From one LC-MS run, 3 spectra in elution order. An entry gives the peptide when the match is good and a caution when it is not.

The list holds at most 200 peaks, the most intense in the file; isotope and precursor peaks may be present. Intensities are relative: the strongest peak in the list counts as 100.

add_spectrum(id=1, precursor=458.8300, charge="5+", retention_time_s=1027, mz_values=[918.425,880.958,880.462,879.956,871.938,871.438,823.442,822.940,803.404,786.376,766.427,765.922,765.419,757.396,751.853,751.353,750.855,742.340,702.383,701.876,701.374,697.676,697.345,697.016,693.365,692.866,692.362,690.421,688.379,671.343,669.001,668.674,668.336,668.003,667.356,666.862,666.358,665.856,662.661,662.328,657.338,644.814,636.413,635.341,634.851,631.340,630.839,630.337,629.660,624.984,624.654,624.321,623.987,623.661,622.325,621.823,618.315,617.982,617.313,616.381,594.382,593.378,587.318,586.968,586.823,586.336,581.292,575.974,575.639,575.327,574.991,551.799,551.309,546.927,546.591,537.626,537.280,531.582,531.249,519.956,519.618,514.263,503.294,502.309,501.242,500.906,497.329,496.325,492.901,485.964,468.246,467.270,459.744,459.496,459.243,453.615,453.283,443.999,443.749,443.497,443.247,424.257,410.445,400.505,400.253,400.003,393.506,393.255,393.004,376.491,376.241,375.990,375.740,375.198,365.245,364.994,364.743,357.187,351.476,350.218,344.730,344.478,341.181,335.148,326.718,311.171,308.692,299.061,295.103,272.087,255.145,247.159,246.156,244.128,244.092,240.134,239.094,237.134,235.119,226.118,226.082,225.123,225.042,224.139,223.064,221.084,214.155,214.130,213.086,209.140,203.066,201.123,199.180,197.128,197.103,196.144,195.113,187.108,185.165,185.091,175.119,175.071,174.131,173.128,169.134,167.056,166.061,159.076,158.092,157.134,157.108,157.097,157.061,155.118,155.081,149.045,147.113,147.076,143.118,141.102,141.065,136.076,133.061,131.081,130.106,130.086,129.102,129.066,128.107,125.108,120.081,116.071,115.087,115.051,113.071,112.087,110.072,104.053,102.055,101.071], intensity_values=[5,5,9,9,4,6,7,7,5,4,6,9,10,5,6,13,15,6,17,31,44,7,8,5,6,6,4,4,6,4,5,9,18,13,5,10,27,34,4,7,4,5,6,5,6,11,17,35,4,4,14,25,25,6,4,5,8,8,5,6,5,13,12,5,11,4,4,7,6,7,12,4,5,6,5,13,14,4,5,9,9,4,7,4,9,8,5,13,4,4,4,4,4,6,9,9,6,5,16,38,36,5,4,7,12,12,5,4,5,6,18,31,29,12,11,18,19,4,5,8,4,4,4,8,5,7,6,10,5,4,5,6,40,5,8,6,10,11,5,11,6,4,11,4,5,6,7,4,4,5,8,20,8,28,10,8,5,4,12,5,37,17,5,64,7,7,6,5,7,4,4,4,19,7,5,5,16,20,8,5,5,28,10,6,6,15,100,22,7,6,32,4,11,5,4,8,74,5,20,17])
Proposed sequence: LSSDQ(+0.98)NDKAASAAREELKEAR
Estimated confidence: more likely than not
Alternative assignments: LSSDQN(+0.98)DKAASAAREELKEAR (less likely); LSSDQNDKAASAAREELKEAR picked at isotope +1 (less likely)
Fragment annotation (best match): 173.128 [a2] | 701.374 [y13²⁺] | 246.156 [y2] | 175.119 [y1] | 630.337 [y11²⁺] | 665.856 [y12²⁺] | 701.876 [y13²⁺ M+1] | 666.358 [y12²⁺ M+1] | 102.055 [imm(E)] | 201.123 [b2] | 668.336 [y18³⁺] | 702.383 [y13²⁺ M+2] | 630.839 [y11²⁺ M+1] | 375.198 [y3] | 586.823 [y10²⁺] | 631.340 [y11²⁺ M+2] | 765.419 [y14²⁺] | 666.862 [y12²⁺ M+2] | 880.462 [y16²⁺ M+1] | 765.922 [y14²⁺ M+1] | 668.674 [y18³⁺ M+1] | 879.956 [y16²⁺] | 697.345 [y19³⁺] | 112.087 [imm(R-NH3)] | 503.294 [y4] | 823.442 [y15²⁺ M+1] | 697.676 [y19³⁺ M+1] | 158.092 [y1-NH3] | 822.940 [y15²⁺] | 308.692 [y5²⁺] | 871.438 [y16-NH3²⁺] | 766.427 [y14²⁺ M+2] | 247.159 [y2 M+1] | 693.365 [y13-NH3²⁺ M+1] | 616.381 [y5] | 692.866 [y13-NH3²⁺] | 621.823 [y11-NH3²⁺] | 174.131 [a2 M+1] | 551.309 [y9²⁺] | 586.968 [y16³⁺] | 880.958 [y16²⁺ M+2] | 692.362 [y13-H2O²⁺] | 622.325 [y11-NH3²⁺ M+1] | 157.108 [y1-H2O] | 657.338 [y12-NH3²⁺] | 357.187 [y3-H2O] | 871.938 [y16-NH3²⁺ M+1]

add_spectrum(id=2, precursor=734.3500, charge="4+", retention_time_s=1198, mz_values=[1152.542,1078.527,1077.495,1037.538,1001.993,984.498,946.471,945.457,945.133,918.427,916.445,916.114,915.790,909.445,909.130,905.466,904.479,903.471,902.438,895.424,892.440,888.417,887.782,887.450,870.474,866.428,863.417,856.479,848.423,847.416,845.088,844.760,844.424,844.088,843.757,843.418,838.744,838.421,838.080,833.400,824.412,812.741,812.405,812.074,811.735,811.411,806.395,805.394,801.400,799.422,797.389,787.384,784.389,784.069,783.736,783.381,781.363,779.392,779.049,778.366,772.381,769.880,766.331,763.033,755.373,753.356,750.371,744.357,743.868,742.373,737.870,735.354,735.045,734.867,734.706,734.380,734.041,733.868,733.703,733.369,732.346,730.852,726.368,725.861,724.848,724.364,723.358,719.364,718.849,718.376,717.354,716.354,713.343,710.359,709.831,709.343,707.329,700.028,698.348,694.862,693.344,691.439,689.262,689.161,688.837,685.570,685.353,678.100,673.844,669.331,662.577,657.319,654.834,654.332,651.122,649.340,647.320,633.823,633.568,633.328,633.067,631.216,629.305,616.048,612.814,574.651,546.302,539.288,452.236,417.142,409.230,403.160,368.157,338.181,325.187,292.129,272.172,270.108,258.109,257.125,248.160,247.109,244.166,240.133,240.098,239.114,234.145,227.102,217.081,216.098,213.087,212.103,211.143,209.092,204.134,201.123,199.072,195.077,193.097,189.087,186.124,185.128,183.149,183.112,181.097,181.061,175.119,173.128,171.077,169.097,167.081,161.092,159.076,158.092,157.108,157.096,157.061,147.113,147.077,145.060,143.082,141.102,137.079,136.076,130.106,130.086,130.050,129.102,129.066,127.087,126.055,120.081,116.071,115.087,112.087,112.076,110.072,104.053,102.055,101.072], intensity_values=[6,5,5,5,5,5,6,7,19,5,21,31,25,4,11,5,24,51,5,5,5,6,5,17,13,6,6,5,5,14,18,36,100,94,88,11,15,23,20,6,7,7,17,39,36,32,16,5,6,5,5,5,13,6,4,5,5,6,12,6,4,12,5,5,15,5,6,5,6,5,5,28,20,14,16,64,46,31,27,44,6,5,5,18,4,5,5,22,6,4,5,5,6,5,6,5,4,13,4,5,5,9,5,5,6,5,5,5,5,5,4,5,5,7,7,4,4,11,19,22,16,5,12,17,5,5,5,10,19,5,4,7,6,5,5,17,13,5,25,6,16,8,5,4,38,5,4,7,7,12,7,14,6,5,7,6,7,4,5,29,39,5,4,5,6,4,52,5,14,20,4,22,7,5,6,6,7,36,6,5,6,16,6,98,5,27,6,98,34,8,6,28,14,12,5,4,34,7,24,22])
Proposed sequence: TSSEPPAGLRVSGEEETENVGGANRHPR picked at isotope +1
Estimated confidence: highly likely
Alternative assignments: n/a
Fragment annotation: 844.424 [y24³⁺ M+2] | 844.088 [y24³⁺ M+1] | 843.757 [y24³⁺] | 175.119 [y1] | 844.760 [y24³⁺ M+3] | 110.072 [imm(H)] | 811.411 [y23³⁺] | 189.087 [b2] | 258.109 [b3-H2O] | 915.790 [y26³⁺] | 102.055 [imm(E)] | 161.092 [a2] | 755.373 [y21³⁺] | 171.077 [b2-H2O] | 847.416 [y8-NH3] | 272.172 [y2] | 779.049 [y22³⁺] | 539.288 [y10²⁺] | 654.332 [y12²⁺] | 157.108 [y1-H2O] | 718.849 [y13²⁺] | 848.423 [y8-NH3 M+1] | 112.087 [imm(R-NH3)] | 783.381 [y14²⁺] | 158.092 [y1-NH3] | 654.834 [y12²⁺ M+1] | 409.230 [y3]

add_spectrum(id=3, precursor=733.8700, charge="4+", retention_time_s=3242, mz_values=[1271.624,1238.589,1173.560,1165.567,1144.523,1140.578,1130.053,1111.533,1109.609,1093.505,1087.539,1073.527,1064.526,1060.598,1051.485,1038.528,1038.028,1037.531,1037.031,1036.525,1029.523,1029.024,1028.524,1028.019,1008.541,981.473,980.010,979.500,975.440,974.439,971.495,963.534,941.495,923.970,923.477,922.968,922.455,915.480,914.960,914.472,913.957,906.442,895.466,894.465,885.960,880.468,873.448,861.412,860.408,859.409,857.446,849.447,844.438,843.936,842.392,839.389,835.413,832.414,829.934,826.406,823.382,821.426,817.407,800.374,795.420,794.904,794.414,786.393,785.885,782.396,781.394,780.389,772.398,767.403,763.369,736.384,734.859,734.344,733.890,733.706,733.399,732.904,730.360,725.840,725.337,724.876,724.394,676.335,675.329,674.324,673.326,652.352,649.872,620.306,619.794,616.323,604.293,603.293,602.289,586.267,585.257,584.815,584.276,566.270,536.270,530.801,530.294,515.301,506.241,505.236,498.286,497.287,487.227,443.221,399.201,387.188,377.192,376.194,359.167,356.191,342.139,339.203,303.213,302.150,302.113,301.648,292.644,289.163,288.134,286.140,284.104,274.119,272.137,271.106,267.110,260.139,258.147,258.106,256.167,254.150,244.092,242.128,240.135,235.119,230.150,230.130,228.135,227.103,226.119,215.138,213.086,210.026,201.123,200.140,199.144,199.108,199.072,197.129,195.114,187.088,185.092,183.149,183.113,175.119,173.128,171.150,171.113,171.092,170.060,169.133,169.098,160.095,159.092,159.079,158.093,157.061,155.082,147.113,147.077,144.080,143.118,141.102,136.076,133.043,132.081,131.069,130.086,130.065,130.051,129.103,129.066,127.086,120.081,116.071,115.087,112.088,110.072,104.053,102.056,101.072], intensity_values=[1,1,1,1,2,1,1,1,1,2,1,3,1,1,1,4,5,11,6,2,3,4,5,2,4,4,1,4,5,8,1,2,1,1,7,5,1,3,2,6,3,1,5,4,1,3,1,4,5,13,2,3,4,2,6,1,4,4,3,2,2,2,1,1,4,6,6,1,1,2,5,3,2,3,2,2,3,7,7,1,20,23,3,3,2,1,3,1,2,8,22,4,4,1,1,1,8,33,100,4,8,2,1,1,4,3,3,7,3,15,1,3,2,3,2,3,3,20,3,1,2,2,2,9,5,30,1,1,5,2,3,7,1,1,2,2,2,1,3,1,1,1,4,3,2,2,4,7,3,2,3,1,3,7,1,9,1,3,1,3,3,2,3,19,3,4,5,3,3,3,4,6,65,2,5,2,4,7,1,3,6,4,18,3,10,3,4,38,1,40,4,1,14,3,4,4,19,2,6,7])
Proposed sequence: WTKVHELKEHNGQVTGIDWAPESNR picked at isotope +1
Estimated confidence: highly likely
Alternative assignments: n/a
Fragment annotation: 602.289 [y5] | 159.092 [imm(W)] | 603.293 [y5 M+1] | 301.648 [y5²⁺] | 673.326 [y6] | 376.194 [y3] | 175.119 [y1] | 110.072 [imm(H)] | 505.236 [y4] | 859.409 [y7] | 1037.531 [b18²⁺ M+1] | 199.108 [int. PE-CO] | 302.150 [y5²⁺ M+1] | 674.324 [y6 M+1] | 974.439 [y8] | 585.257 [y5-NH3] | 604.293 [y5 M+2] | 101.072 [imm(Q)] | 200.140 [int. QV-CO] | 515.301 [b4] | 923.477 [b16²⁺ M+1] | 274.119 [int. DW-CO] | 227.103 [int. PE] | 1037.031 [b18²⁺] | 143.118 [int. GI-CO] | 794.414 [b13²⁺] | 160.095 [imm(W) M+1] | 102.056 [imm(E)] | 914.472 [b16-NH3²⁺] | 302.113 [int. DW] | 860.408 [y7 M+1] | 922.968 [b16²⁺] | 158.093 [y1-NH3] | 1038.028 [b18²⁺ M+2] | 975.440 [y8 M+1] | 781.394 [b6] | 1028.524 [b18-NH3²⁺] | 288.134 [b2] | 171.113 [int. GI] | 894.465 [b15²⁺] | 1038.528 [b18²⁺ M+3] | 844.438 [b14²⁺ M+1] | 169.098 [int. AP] | 1029.024 [b18-NH3²⁺ M+1] | 240.135 [int. KE-H2O] | 228.135 [int. QV] | 112.088 [imm(R-NH3)] | 652.352 [b5] | 861.412 [y7 M+2] | 141.102 [int. AP-CO] | 506.241 [y4 M+1] | 497.287 [b4-H2O] | 387.188 [int. TGID] | 201.123 [int. VT] | 1029.523 [b18-NH3²⁺ M+2] | 183.113 [int. VT-H2O] | 359.167 [y3-NH3] | 173.128 [int. VT-CO] | 913.957 [b16-H2O²⁺] | 1028.019 [b18-H2O²⁺] | 230.150 [int. TK] | 782.396 [b6 M+1] | 675.329 [y6 M+2] | 1144.523 [y10] | 267.110 [int. HE] | 258.147 [int. KE] | 843.936 [b14²⁺] | 260.139 [a2] | 487.227 [y4-H2O] | 286.140 [int. GID] | 399.201 [b3-NH3] | 289.163 [y2] | 785.885 [b13-NH3²⁺] | 786.393 [b13-NH3²⁺ M+1] | 676.335 [y6 M+3] | 498.286 [b4-H2O M+1] | 292.644 [y5-H2O²⁺] | 584.276 [y5-H2O] | 885.960 [b15-NH3²⁺] | 272.137 [y2-NH3]

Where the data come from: Taxon: Homo sapiens. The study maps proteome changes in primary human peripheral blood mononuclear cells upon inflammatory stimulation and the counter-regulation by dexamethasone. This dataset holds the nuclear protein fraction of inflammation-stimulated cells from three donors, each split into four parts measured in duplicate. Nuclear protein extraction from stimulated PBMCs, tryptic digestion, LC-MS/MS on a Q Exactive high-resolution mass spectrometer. Conditions of this sample: material: peripheral blood mononuclear cells; treatment: inflammatory stimulation; extract: nuclear proteins; method: Q Exactive LC-MS/MS. The digesting enzyme was trypsin. The data were collected using HCD fragmentation.